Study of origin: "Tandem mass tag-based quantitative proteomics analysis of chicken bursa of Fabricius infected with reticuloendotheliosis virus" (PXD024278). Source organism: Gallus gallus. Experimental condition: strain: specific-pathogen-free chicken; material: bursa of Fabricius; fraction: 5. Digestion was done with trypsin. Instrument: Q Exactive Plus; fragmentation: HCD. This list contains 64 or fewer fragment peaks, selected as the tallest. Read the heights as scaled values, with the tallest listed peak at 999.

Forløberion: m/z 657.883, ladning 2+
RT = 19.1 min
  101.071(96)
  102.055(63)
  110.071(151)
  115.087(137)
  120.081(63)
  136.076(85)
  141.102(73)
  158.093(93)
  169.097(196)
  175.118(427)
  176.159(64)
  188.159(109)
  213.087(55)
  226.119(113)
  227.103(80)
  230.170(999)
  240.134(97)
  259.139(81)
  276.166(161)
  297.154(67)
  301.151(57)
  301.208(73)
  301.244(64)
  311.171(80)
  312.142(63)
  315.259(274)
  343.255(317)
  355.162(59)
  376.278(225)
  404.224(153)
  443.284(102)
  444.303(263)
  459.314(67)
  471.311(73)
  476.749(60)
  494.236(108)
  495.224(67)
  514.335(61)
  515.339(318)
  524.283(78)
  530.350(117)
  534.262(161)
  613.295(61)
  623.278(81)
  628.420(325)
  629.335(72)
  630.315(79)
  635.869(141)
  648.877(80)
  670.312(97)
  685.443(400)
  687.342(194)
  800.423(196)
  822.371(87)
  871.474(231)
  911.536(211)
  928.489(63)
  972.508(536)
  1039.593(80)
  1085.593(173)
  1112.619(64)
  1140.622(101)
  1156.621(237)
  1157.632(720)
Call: (tmt)-LTALGPEQTR
Match confidence: near certain, 99%
PTMs: a TMT 6/10/11-plex tag on the N-terminus | Chemical formula: C54[13C]4H100N15[15N]O18 | Monoisotopic mass: 1313.7506 Da | Intensity explained: 55% | Cleavages seen: 8 of 9 | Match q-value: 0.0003 | Taxon: Gallus gallus | Measured neutral mass: 1313.751 Da
Annotated peaks: [(175.118, "y1"), (276.166, "y2"), (404.224, "y3"), (630.315, "y5"), (687.342, "y6"), (800.423, "y7"), (972.508, "y9"), (343.255, "b1"), (444.303, "b2"), (515.339, "b3"), (628.420, "b4"), (685.443, "b5"), (911.536, "b7"), (1039.593, "b8"), (158.093, "y1-NH3"), (259.139, "y2-NH3"), (613.295, "y5-NH3"), (670.312, "y6-NH3"), (315.259, "a1"), (648.877, "prec-H2O++"), (227.103, "int. PE"), (355.162, "int. PEQ"), (101.071, "Q immonium"), (102.055, "E immonium"), (230.170, "whole tag")]